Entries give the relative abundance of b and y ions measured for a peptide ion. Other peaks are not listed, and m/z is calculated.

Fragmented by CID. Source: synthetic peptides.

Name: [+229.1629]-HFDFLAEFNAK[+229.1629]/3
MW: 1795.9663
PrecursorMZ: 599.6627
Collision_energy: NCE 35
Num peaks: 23
315.166 10 b3²⁺
354.716 60 y4²⁺
376.276 370 y1
388.700 70 b4²⁺
419.237 20 y5²⁺
445.242 200 b5²⁺
447.313 310 y2
454.756 20 y6²⁺
480.761 140 b6²⁺
545.282 999 b7²⁺
561.356 340 y3
584.832 30 y8²⁺
618.816 400 b8²⁺
629.324 20 b3
675.838 470 b9²⁺
708.424 130 y4
711.356 579 b10²⁺
776.393 40 b4
837.467 40 y5
889.477 80 b5
908.504 20 y6
960.514 50 b6
1089.557 40 b7

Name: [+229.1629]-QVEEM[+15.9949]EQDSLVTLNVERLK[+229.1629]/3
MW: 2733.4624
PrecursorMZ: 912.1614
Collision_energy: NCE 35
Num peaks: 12
358.229 250 b1
376.276 250 y1
586.340 250 b3
715.382 500 b4
750.969 749 y11²⁺
862.418 999 b5
872.512 250 y13²⁺
987.615 250 y6
1139.594 250 y17²⁺
1189.128 250 y18²⁺
1201.747 250 y8
1234.546 250 b8

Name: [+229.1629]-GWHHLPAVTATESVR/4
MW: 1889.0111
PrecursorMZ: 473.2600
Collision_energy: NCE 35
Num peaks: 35
175.119 64 y1
274.187 64 y2
287.192 161 b1
296.158 193 y5²⁺
305.669 32 b3²⁺
319.847 32 b6³⁺
331.677 97 y6²⁺
343.526 32 b7³⁺
361.219 322 y3
374.198 387 b4²⁺
376.549 387 b8³⁺
382.201 97 y7²⁺
410.231 290 b9³⁺
427.570 64 y12³⁺
430.740 999 b5²⁺
431.735 129 y8²⁺
433.910 290 b10³⁺
467.254 64 y9²⁺
490.262 322 y4
510.607 290 b12³⁺
514.785 677 b7²⁺
515.780 193 y10²⁺
535.283 97 y14³⁺
539.618 129 b13³⁺
564.319 999 b8²⁺
572.322 129 y11²⁺
591.310 387 y5
610.330 193 b3
614.843 387 b9²⁺
640.852 64 y12²⁺
650.362 483 b10²⁺
662.347 97 y6
700.885 64 b11²⁺
747.389 64 b4
860.473 97 b5

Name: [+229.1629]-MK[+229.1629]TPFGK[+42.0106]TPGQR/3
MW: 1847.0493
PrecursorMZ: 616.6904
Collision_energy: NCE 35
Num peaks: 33
175.119 30 y1
229.130 20 y4²⁺
303.178 20 y2
359.738 190 b2²⁺
360.199 100 y3
361.211 100 b1
393.217 20 y7²⁺
410.262 529 b3²⁺
457.252 340 y4
458.788 130 b4²⁺
466.751 20 y8²⁺
515.277 210 y9²⁺
532.322 460 b5²⁺
558.299 250 y5
560.833 200 b6²⁺
565.801 50 y10²⁺
645.886 849 b7²⁺
696.410 999 b8²⁺
718.469 100 b2
728.405 110 y6
744.936 400 b9²⁺
773.447 230 b10²⁺
785.426 350 y7
819.516 120 b3
837.476 649 b11²⁺
916.569 10 b4
932.495 100 y8
1029.548 400 y9
1063.637 20 b5
1120.659 20 b6
1130.595 70 y10
1290.764 20 b7
1391.812 30 b8

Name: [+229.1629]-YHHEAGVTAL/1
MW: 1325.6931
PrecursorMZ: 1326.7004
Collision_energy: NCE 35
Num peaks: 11
393.234 30 b1
530.292 170 b2
667.351 260 b3
796.394 529 b4
797.415 200 y8
867.431 360 b5
924.453 410 b6
934.474 210 y9
1023.521 999 b7
1124.569 140 b8
1195.606 509 b9

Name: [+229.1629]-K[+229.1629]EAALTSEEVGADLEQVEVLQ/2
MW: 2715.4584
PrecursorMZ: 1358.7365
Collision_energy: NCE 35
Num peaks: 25
587.340 30 y5
715.398 10 y6
716.471 50 b2
758.935 80 b10²⁺
787.508 100 b3
822.964 50 b12²⁺
858.545 60 b4
880.478 360 b13²⁺
937.020 130 b14²⁺
971.629 100 b5
1001.541 280 b15²⁺
1065.570 529 b16²⁺
1072.677 70 b6
1115.104 460 b17²⁺
1159.709 30 b7
1179.626 979 b18²⁺
1229.160 999 b19²⁺
1285.702 529 b20²⁺
1288.751 100 b8
1417.794 160 b9
1516.862 250 b10
1573.884 50 b11
1644.796 100 y15
1759.948 120 b13
1873.032 40 b14

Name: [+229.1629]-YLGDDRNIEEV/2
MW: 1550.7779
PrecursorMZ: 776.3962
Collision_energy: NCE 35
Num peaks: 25
376.171 50 y3
393.234 170 b1
475.251 110 b6²⁺
489.255 10 y4
495.230 10 y8²⁺
506.318 150 b2
523.741 70 y9²⁺
532.272 90 b7²⁺
563.339 70 b3
580.283 30 y10²⁺
588.814 270 b8²⁺
603.298 60 y5
653.335 699 b9²⁺
678.366 999 b4
717.857 769 b10²⁺
759.400 559 y6
793.393 360 b5
874.427 879 y7
949.494 40 b6
989.453 30 y8
1046.475 170 y9
1063.537 10 b7
1159.559 180 y10
1176.621 50 b8
1305.664 40 b9

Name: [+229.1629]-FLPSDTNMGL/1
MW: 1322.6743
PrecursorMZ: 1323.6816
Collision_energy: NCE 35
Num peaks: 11
377.239 70 b1
490.323 350 b2
587.375 10 b3
674.407 70 b4
789.434 999 b5
834.366 360 y8
890.482 110 b6
947.450 210 y9
1004.525 330 b7
1135.566 450 b8
1192.587 320 b9

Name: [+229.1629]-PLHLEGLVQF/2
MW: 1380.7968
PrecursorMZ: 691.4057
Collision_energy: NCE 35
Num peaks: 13
294.145 40 y2
393.213 20 y3
410.250 20 b5²⁺
438.761 130 b6²⁺
440.307 40 b2
495.303 200 b7²⁺
544.837 200 b8²⁺
577.366 50 b3
608.866 999 b9²⁺
819.493 50 b5
876.514 10 b6
989.598 100 b7
1088.667 230 b8

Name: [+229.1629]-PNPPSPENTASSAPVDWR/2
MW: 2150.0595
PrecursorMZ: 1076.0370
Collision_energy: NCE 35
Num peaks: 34
327.223 20 b1
361.198 769 y2
441.266 300 b2
476.225 20 y3
538.319 60 b3
635.371 20 b4
672.346 140 y5
715.339 20 y13²⁺
722.403 130 b5
743.383 250 y6
758.855 10 y14²⁺
807.381 20 y15²⁺
819.456 10 b6
830.416 70 y7
855.908 330 y16²⁺
917.448 80 y8
948.499 150 b7
988.485 50 y9
1089.532 30 y10
1163.589 40 b9
1203.575 110 y11
1234.627 70 b10
1321.659 40 b11
1332.618 30 y12
1408.691 360 b12
1429.671 120 y13
1479.728 230 b13
1516.703 50 y14
1613.755 90 y15
1675.849 20 b15
1710.808 350 y16
1790.876 999 b16
1824.851 30 y17
1976.955 50 b17